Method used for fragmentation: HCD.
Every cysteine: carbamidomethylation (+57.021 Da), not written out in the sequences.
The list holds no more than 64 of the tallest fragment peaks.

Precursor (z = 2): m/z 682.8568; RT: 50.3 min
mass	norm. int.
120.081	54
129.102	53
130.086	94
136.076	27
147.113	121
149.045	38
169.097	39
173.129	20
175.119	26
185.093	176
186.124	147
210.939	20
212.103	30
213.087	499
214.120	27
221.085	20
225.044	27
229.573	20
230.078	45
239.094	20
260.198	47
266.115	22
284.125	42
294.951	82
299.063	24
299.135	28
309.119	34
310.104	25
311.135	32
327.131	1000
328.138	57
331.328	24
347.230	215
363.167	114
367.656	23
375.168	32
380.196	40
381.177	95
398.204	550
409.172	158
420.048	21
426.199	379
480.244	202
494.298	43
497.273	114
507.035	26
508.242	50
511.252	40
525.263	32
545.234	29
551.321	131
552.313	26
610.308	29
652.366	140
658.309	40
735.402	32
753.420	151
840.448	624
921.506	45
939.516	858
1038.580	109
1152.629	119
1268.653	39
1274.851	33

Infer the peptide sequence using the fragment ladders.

In neutral form, the 2+ precursor at m/z 682.8568 has a mass of 1363.699 Da.

y ladder from the C-terminus, baseline water + proton = 19.018:
y1 147.113: +128.095 = K
y2 260.198: +113.085 = L/I
y3 347.230: +87.032 = S
y4 494.298: +147.068 = F
y5 551.321: +57.023 = G
y6 652.366: +101.045 = T
y7 753.420: +101.054 = T
y8 840.448: +87.028 = S
y9 939.516: +99.068 = V
y10 1038.580: +99.064 = V
y11 1152.629: +114.049 = N
Whole peptide (MH+) minus the last y ion: 212.08 = perhaps D + P (order unknown)

We read the b series from the N-terminus, starting from a proton (1.007):
b2 213.087: +212.080 = perhaps D + P (order unknown)
b3 327.131: +114.044 = N
b4 426.199: +99.068 = V
b5 525.263: +99.064 = V

These steps get as far as {212.080}NVVSTTGFSLK, leaving the gaps open. I and L are not distinguished.

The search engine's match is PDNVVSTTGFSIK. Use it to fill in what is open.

212.080 Da is PD, whose residues add up to 212.080.
Total: 1363.698 Da calculated, 1363.699 Da from the precursor.

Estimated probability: 99%
Peaks accounted for: imm F at 120.081, y(1)-H2O at 129.102, y(1)-NH3 at 130.086, y(1) at 147.113, a(2) at 185.093, internal NV-CO at 186.124, b(2) at 213.087, internal NV at 214.120, internal DN at 230.078, y(2) at 260.198, a(3) at 299.135, b(3)-H2O at 309.119, b(3)-NH3 at 310.104, b(3) at 327.131, y(3) at 347.230, a(4) at 398.204, b(4)-NH3 at 409.172, b(4) at 426.199, y(4) at 494.298, a(5) at 497.273, b(5)-NH3 at 508.242, b(5) at 525.263, y(5) at 551.321, y(6) at 652.366, y(7)-H2O at 735.402, y(7) at 753.420, y(8) at 840.448, y(9)-H2O at 921.506, y(9) at 939.516, y(10) at 1038.580, y(11) at 1152.629